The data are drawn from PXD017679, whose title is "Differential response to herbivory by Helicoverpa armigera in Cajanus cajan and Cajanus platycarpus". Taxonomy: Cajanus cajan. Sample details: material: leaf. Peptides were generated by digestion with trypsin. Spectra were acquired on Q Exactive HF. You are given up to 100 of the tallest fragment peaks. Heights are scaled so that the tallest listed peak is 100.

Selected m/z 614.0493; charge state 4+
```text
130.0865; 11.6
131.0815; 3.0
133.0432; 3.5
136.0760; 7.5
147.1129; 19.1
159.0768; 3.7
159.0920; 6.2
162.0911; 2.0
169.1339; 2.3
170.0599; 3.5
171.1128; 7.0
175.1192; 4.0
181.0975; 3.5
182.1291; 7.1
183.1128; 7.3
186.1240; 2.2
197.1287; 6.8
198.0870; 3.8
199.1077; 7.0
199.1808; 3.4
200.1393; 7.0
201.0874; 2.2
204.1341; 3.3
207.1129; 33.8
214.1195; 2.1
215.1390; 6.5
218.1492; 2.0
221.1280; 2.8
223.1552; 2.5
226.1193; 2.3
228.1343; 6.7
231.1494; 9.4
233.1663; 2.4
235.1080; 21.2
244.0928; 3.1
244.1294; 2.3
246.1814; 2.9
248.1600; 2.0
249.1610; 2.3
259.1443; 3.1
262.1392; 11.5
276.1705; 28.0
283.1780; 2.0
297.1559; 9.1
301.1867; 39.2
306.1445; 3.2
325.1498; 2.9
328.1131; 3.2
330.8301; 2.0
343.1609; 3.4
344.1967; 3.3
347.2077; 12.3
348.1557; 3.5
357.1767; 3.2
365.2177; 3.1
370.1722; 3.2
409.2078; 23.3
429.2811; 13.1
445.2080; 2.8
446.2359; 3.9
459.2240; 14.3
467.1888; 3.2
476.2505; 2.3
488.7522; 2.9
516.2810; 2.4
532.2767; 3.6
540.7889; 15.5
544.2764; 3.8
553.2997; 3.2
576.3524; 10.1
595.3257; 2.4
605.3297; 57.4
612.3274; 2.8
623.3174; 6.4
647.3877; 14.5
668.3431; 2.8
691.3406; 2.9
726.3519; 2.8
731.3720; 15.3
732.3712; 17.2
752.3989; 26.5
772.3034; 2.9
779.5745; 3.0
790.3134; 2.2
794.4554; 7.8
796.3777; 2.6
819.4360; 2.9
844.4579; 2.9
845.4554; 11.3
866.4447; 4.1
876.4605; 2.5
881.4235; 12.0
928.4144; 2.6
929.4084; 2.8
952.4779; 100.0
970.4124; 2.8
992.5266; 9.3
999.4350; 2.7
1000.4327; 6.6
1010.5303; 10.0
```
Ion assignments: 147.11: y1, 204.13: y2, 301.19: y3, 429.28: y4, 576.35: y5, 647.39: y6, 794.46: y7, 1010.53: y9, 612.33: y12++, 159.08: b2, 790.31: b8, 130.09: y1-NH3, 186.12: y2-H2O, 283.18: y3-H2O, 992.53: y9-H2O, 198.09: b3-H2O, 370.17: b5-H2O, 772.30: b8-H2O, 970.41: b10-H2O, 131.08: a2, 214.12: int GGV, 244.09: int EGG, 306.14: int SFA, 343.16: int EGGV, 347.21: int AFK, 357.18: int IEGG, 133.04: Imm-C(cam)
Proposed peptides:
* GTGTANQC(cam)PTIEGGVESFAFKPGK (high, 90%)
Mods: carbamidomethylation on C8
Mass error: -0.5 ppm
Explained intensity: 24%
Backbone bonds with an ion: 11 of 23
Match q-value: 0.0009
Protein match: Oxygen-evolving enhancer protein 1, chloroplastic (KK1_012998, A0A151TI42)
Protein positions: 103-126
Organism: Cajanus cajan